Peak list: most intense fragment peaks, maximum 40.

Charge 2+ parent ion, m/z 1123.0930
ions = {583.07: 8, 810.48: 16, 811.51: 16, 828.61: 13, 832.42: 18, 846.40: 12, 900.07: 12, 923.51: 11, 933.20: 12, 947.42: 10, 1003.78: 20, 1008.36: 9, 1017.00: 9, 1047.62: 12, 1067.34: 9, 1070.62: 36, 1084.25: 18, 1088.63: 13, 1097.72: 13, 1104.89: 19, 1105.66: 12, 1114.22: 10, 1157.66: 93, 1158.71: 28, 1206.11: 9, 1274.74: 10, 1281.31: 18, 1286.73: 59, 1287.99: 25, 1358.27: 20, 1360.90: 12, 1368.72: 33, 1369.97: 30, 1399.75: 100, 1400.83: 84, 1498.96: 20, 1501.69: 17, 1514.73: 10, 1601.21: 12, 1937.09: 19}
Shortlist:
1. ETVSTQTVLEPVTEVIEVGSK, probability 90%
Monoisotopic mass: 2244.1737 Da | Error: -1.0 ppm | Share of listed intensity explained: 58% | Bond coverage: 6 of 20 | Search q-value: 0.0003 | Protein's organism: Eubacterium limosum | Residues the ladder does not order: E1-T2, V3-T7, P11-E14, V15-K21
What each peak is:
ion	m/z
y11	1157.66
y12	1286.73
y13	1399.75
y14	1498.96
y19++	1008.36
b8	846.40
b10	1088.63
b14	1514.73
b10-H2O	1070.62
b13-NH3	1368.72
b18-H2O	1937.09
p-H2O++	1114.22
y11 M+1	1158.71
y13 M+1	1400.83

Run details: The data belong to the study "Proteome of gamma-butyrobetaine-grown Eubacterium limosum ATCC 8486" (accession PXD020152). The analysed material came from Eubacterium limosum. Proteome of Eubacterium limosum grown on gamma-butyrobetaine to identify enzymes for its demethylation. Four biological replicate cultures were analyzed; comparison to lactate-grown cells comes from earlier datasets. Conditions of this sample: strain: ATCC 8486; genome: CP019962.1; material: cells; treatment: gamma-butyrobetaine as growth substrate; dose: 50 mM; medium: defined anaerobic low salt medium. Peptides were produced with trypsin as the protease. Tandem mass spectra were obtained on Orbitrap Fusion. Low-resolution MS/MS; allow 0.5 m/z on fragment masses.